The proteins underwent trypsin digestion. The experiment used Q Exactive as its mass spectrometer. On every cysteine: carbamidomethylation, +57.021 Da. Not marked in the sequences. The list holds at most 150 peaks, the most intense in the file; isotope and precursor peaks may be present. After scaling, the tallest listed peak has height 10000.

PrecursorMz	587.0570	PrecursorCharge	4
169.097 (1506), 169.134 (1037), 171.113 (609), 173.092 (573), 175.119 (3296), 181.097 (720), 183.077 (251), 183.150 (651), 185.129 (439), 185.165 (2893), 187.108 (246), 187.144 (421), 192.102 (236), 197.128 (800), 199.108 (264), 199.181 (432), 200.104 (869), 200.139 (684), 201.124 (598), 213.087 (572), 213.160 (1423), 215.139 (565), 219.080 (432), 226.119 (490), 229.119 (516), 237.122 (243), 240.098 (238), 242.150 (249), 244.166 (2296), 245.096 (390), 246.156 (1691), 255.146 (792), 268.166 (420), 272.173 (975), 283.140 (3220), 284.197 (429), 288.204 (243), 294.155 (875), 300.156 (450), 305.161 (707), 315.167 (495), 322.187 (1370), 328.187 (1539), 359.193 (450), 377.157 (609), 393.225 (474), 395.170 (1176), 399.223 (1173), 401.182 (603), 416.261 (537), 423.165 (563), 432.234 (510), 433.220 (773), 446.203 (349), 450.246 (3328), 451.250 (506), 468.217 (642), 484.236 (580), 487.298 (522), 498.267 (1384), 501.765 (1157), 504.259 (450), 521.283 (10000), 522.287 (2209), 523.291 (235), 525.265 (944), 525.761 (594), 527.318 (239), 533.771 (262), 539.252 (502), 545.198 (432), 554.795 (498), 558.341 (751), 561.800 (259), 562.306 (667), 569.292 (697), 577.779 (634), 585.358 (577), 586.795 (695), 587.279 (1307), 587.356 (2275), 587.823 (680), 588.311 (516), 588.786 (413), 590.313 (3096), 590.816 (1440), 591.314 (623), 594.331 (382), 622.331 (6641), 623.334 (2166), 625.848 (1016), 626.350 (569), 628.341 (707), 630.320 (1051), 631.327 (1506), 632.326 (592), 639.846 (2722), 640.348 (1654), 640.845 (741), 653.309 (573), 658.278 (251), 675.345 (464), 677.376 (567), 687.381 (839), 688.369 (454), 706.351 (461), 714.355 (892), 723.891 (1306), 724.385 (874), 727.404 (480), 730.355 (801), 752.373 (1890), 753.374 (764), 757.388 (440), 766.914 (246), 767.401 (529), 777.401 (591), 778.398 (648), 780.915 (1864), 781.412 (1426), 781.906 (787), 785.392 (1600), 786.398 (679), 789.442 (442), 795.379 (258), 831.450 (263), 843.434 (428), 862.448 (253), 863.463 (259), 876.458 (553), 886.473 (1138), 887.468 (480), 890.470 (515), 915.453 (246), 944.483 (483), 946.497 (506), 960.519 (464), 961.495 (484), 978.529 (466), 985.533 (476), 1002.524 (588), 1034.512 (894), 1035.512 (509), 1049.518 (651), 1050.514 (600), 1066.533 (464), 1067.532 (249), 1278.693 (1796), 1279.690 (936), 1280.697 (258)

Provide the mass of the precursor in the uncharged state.
The neutral mass is 2344.199 Da, from (m/z − 1.00728) × 4.

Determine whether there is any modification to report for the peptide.
The answer is no.

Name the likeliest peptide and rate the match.
VLDAKPFDVHGVPANYTAQFR, almost certain, 99%

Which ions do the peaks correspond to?
169.10: internal-PA; 169.13: internal-VP-CO; 173.09: internal-TA; 175.12: y1; 185.17: a2; 197.13: internal-VP; 200.10: internal-AQ; 200.14: internal-AK; 201.12: internal-LD-CO; 213.16: b2; 229.12: internal-LD; 268.17: internal-VPA; 283.14: internal-PAN; 294.16: internal-VHG; 300.16: internal-LDA; 305.16: y2-NH3; 315.17: internal-DAK; 322.19: y2; 328.19: b3; 393.23: internal-VHGV; 399.22: b4; 432.23: y3-H2O; 433.22: y3-NH3; 446.20: internal-PANY; 450.25: y3; 451.25: y3 isotope; 504.26: y4-NH3; 521.28: y4; 522.29: y4 isotope; 523.29: y4 2nd isotope; 525.27: y9-H2O 2+; 527.32: b5; 561.80: b10 2+; 590.31: b11 2+; 590.82: b11 2+ isotope; 591.31: b11 2+ 2nd isotope; 622.33: y5; 623.33: y5 isotope; 631.33: b12-NH3 2+; 639.85: b12 2+; 640.35: b12 2+ isotope; 640.85: b12 2+ 2nd isotope; 653.31: internal-PFDVHG; 675.35: b19 3+; 688.37: b13 2+; 723.89: b14 2+; 780.92: b15 2+; 781.41: b15 2+ isotope; 781.91: b15 2+ 2nd isotope; 785.39: y6; 786.40: y6 isotope; 862.45: b16 2+; 886.47: b8; 985.53: b9; 1049.52: y9-H2O; 1050.51: y9-H2O isotope; 1278.69: b12; 1279.69: b12 isotope; 1280.70: b12 2nd isotope

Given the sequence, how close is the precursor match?
Expected m/z 587.0564; deviation +1.1 ppm.

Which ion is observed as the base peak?
m/z 521.283, ion y4, the last 4 residues (AQFR), charge 1+.